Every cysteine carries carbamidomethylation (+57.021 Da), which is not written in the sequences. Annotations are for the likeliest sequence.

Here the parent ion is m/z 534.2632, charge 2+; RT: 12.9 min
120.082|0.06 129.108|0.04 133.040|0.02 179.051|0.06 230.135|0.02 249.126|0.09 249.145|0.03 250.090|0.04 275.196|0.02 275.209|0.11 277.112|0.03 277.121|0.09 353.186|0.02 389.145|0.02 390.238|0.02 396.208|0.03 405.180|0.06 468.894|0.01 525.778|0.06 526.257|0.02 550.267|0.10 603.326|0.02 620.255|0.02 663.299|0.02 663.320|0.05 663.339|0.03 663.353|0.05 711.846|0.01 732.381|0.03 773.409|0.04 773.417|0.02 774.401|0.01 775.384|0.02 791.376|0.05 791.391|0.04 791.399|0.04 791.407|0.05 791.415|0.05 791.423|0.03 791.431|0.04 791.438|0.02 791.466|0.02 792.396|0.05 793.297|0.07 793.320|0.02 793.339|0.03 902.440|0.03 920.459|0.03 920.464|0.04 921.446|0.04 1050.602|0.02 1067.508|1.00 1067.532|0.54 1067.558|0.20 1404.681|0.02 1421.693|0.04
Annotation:
275.21	y2
550.27	y4
249.13	a2
277.12	b2
120.08	imm(F)
405.18	b3
663.35	y5
791.41	y6
773.41	y6-18
920.46	y7
396.21	y6^2
902.44	y7-18
390.24	y3
793.32	b6
Candidate: FEQLCDKK - 99%
Modified residues: only the fixed ones | Elemental formula: C46H74N12O15S | Precursor mass error: +0.1 ppm | Explained intensity: 21% | Bond coverage: 6 of 7 | Neutral mass: 1066.512 Da | Residues the ladder does not order: none

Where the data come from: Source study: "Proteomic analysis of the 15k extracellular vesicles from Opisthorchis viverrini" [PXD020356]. Organism(s): Opisthorchis viverrini. Sample details: material: extracellular vesicles pelleting at 15,000 g (microvesicles); extract: EV cargo (luminal) proteins. The protease here was trypsin. Data were collected on TripleTOF 6600.